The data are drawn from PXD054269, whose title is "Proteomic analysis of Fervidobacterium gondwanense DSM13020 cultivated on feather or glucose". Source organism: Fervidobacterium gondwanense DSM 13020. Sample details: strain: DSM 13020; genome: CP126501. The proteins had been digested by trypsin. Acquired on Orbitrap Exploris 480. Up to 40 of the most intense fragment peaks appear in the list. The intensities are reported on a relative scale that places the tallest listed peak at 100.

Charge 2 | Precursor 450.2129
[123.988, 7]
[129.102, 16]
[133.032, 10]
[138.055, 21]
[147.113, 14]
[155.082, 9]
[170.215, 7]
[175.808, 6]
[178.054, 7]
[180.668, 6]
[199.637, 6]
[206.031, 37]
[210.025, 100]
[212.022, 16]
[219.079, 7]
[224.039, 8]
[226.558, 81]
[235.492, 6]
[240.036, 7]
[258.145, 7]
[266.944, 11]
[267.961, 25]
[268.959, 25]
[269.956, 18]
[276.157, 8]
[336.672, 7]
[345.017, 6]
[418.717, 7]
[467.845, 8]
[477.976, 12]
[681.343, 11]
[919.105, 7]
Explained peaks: 129.10 -> y1-H2O, 147.11 -> y1, 155.08 -> b2-CH4SO, 219.08 -> b2, 258.15 -> y2-H2O, 276.16 -> y2, 681.34 -> y5
Peptide: AM[Oxidation]EYIEK [50%]; none of these [50%]
Measured neutral mass: 898.411 Da